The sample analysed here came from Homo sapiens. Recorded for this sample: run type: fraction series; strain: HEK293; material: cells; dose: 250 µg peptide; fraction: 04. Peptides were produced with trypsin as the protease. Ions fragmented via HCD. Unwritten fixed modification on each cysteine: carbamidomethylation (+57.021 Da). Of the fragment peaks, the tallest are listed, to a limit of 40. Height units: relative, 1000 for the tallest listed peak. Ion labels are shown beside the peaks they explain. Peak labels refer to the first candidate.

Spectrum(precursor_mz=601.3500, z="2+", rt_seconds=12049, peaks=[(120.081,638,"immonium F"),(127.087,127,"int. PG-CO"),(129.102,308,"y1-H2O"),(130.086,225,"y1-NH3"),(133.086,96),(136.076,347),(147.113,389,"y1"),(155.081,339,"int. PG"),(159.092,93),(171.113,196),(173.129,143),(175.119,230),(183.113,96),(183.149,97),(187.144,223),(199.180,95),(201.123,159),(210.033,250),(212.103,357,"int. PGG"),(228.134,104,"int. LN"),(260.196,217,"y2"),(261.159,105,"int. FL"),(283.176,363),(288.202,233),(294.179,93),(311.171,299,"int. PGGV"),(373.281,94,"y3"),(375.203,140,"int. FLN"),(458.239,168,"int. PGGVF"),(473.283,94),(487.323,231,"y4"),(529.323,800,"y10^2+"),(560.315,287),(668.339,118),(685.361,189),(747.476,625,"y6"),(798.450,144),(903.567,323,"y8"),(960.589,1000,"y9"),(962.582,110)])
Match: [Carbamyl]-TPGGVFLNLLK (0.99)
Modifications: carbamylation on the N-terminus | Calculated mass: 1200.6867 Da | Share of listed intensity explained: 64% | Cleavages seen: 8 of 10 | Organism: Homo sapiens | Precursor neutral mass: 1200.685 Da | Order taken from the database: G4-V5, F6-L7